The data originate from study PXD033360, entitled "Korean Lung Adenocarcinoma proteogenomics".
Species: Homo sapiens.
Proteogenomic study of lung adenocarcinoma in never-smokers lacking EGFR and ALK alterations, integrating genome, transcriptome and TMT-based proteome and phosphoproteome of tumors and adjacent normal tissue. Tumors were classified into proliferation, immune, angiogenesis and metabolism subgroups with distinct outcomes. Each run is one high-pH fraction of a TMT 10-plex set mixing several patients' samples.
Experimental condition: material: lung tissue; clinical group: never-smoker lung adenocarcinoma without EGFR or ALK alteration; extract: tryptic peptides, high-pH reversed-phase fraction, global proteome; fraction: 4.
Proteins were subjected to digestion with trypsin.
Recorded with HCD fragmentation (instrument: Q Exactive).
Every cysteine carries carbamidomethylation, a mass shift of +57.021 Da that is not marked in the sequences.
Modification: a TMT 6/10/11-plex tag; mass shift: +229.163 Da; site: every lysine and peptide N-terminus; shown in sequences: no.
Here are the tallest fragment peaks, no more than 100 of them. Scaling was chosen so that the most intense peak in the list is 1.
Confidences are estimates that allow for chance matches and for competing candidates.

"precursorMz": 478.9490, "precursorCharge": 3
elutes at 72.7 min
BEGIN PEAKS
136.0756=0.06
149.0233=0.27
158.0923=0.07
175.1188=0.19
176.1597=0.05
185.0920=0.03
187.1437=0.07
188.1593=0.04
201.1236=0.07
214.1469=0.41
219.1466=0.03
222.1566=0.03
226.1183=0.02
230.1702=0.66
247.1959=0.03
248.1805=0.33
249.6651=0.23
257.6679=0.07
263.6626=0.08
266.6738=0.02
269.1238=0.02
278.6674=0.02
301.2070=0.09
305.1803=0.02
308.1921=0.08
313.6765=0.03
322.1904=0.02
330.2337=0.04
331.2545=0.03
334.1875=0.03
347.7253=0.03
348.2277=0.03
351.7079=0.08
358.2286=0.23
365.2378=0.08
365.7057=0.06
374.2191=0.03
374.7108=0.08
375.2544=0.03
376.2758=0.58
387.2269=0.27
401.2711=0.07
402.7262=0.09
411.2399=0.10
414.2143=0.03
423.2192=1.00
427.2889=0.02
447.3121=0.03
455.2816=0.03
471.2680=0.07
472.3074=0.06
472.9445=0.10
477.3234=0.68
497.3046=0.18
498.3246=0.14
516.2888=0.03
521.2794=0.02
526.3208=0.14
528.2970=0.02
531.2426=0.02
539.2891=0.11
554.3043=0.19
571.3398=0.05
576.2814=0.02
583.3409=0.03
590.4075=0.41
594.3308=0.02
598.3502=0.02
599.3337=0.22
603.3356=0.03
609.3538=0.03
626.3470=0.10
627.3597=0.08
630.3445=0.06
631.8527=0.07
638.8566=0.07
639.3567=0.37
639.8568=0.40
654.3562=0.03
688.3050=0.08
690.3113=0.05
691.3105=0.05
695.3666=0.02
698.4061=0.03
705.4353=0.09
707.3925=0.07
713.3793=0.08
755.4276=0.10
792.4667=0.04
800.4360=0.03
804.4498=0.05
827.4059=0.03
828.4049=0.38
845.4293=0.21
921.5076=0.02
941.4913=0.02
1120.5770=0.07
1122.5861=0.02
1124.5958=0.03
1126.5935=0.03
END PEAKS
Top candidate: QRESDITK, 99%
Mods: only the fixed ones | Precursor mass error: +0.5 ppm | Bonds covered: 7 of 7 | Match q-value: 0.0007 | From protein: T-complex protein 1 subunit alpha (TCP1, P17987) | Protein positions: 265-272 | Observed mass: 1433.825 Da | Order taken from the database: none
Peak identities:
- b5++, 423.2192
- y2, 477.3234
- intact tag, 230.1702
- y1, 376.2758
- y3, 590.4075
- b5-NH3, 828.4049
- b1, 358.2286
- b5, 845.4293
- b2-NH3, 497.3046
- parent-H2O+++, 472.9445
- b3-NH3, 626.3470
- y4, 705.4353
- b4-NH3, 713.3793
- b2++, 257.6679
- b4++, 365.7057
- a1, 330.2337
- y5, 792.4667
- b5-H2O++, 414.2143
- b3-NH3++, 313.6765
- b7-H2O++, 521.2794
- y6, 921.5076
- b3++, 322.1904
- b6-NH3, 941.4913